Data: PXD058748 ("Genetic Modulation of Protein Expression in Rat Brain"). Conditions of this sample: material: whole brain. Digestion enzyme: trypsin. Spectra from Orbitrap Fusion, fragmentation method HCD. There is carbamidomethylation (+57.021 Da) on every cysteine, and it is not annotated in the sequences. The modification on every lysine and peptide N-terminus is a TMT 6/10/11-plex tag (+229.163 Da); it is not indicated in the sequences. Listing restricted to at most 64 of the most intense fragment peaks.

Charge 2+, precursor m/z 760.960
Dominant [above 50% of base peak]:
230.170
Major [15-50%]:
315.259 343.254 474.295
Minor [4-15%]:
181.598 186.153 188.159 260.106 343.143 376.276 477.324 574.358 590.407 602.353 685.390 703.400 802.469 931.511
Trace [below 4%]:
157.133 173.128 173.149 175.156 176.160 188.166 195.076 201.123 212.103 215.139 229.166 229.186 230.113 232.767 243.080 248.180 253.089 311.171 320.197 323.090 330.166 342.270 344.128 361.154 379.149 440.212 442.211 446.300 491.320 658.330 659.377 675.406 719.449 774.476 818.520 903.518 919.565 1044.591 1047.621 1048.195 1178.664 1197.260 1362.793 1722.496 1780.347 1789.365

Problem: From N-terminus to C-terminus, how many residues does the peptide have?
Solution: 9 residues long.

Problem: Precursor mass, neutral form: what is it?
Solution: 1519.905 Da, from (m/z − 1.00728) × 2.

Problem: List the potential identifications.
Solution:
1. IMQTVEITK - 99%

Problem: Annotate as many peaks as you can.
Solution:
- y1, 376.276
- y2, 477.324
- y3, 590.407
- y4, 719.449
- y5, 818.520
- y6, 919.565
- y7, 1047.621
- y8, 1178.664
- b1, 343.254
- b2, 474.295
- b3, 602.353
- b4, 703.400
- b5, 802.469
- b6, 931.511
- b7, 1044.591
- b4-H2O, 685.390
- a1, 315.259
- a2, 446.300
- a3, 574.358
- a4, 675.406
- a5, 774.476
- a6, 903.518
- int TV-CO, 173.128
- int TV, 201.123
- int QT-H2O, 212.103
- int IT, 215.139
- int QT, 230.113
- int MQ, 260.106
- int TVE, 330.166
- int MQT-H2O, 343.143
- int MQT, 361.154
- intact tag, 230.170

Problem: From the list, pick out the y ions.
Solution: y1, y2, y3, y4, y5, y6, y7 and y8.